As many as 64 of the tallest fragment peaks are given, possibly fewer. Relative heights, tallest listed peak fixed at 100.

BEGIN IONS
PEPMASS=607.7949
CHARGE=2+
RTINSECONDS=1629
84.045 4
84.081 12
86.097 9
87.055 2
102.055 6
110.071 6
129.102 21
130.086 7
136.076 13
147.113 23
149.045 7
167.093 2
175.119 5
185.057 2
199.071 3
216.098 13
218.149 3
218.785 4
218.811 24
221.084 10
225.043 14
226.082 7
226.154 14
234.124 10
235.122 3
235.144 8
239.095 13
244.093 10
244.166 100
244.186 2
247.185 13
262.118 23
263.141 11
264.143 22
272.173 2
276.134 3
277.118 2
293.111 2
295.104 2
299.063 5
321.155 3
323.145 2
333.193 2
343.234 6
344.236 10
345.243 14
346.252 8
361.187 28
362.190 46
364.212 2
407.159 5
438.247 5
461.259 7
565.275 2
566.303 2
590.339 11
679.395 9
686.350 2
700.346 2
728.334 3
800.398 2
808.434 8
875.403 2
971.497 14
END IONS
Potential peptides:
- NEYELQGHPK | 99%
Modifications: none
Calculated mass: 1213.5728 Da
Explained intensity: 46%
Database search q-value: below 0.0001
Protein's organism: Drosophila melanogaster
Order taken from the database: N1-E2, G7-H8
Explained peaks:
y1	147.113
y2	244.166
y4	438.247
y5	566.303
y6	679.395
y7	808.434
y8	971.497
b2	244.093
b3	407.159
y1-18	129.102
y1-17	130.086
y2-18	226.154
b2-18	226.082
a1	87.055
a2	216.098
internal QGH	323.145
immonium E-18	84.045
immonium K-17	84.081
immonium L/I	86.097
immonium E	102.055
immonium H	110.071
immonium Y	136.076

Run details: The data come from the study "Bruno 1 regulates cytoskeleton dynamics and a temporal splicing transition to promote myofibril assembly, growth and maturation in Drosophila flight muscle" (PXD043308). Sample: Drosophila melanogaster. Sample conditions: material: flight muscle. Peptides were generated by digestion with trypsin. Spectra were recorded on Q Exactive HF using HCD fragmentation.